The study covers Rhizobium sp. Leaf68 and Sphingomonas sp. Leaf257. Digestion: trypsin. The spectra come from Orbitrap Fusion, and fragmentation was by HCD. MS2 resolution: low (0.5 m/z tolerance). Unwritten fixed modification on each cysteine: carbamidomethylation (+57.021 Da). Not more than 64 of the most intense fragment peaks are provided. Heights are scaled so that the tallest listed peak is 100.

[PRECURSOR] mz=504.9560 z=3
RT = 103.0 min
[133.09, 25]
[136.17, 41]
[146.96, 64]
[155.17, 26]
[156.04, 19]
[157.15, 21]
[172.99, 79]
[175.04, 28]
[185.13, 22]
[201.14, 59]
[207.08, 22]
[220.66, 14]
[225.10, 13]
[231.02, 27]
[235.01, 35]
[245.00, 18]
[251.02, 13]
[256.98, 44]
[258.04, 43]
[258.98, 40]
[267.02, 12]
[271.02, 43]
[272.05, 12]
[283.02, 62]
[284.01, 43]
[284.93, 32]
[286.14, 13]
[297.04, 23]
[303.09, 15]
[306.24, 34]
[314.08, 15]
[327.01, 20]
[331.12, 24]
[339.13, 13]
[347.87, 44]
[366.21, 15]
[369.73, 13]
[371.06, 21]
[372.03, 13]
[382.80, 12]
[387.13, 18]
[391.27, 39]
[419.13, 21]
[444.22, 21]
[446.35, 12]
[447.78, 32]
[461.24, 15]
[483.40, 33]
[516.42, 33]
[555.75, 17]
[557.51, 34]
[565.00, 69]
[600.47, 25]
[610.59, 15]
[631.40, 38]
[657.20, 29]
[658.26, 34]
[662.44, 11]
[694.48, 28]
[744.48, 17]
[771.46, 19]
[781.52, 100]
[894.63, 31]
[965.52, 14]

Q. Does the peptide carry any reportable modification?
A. No.

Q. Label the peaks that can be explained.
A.
175.04 y1
331.12 y3
444.22 y4
557.51 y5
694.48 y6
347.87 y6^2
781.52 y7
391.27 y7^2
894.63 y8
447.78 y8^2
965.52 y9
483.40 y9^2
565.00 y10^2
600.47 y11^2
657.20 y12^2
201.14 b2
314.08 b3
157.15 y1-18
172.99 a2
136.17 imm. Y

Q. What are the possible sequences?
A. AELAYAISHLLGVR 0.99

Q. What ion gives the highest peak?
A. The peak at m/z 781.52 belongs to y7, i.e. the last 7 residues (SHLLGVR), charge 1+.